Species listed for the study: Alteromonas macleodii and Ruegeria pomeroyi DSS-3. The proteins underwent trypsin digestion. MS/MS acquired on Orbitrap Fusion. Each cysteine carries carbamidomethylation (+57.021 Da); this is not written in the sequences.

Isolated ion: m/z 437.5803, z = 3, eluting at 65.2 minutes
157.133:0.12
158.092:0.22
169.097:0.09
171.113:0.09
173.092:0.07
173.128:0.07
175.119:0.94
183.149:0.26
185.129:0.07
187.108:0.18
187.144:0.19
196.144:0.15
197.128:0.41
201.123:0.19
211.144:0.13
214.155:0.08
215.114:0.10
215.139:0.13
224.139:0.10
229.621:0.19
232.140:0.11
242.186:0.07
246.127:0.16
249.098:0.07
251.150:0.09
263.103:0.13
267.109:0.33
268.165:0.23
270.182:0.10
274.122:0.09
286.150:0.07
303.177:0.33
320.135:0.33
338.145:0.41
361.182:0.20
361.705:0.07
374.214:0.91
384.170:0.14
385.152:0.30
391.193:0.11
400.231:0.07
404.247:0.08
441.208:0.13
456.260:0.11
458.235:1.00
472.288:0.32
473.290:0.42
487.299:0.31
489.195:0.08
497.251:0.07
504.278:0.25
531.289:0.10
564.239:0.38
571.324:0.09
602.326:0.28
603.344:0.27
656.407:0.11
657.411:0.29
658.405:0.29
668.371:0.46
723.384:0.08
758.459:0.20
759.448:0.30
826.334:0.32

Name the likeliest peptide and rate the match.
QLCLKPLPADR 99%

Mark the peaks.
y1 at 175.119, y3 at 361.182, y4 at 458.235, y4^2+ at 229.621, y5 at 571.324, y6 at 668.371, y1-NH3 at 158.092, y4-NH3 at 441.208, b2-H2O at 224.139, b3-H2O at 384.170, b3-NH3 at 385.152, b4-H2O at 497.251, b6-NH3 at 723.384, b6-H2O^2+ at 361.705, a2 at 214.155
Probably co-isolated: HEAPEFDIAAGR/3 at m/z 438.21, with y2 at 232.140, b2 at 267.109, y3 at 303.177, b3 at 338.145, y4 at 374.214, y5 at 487.299, b5 at 564.239, y6 at 602.326, b7 at 826.334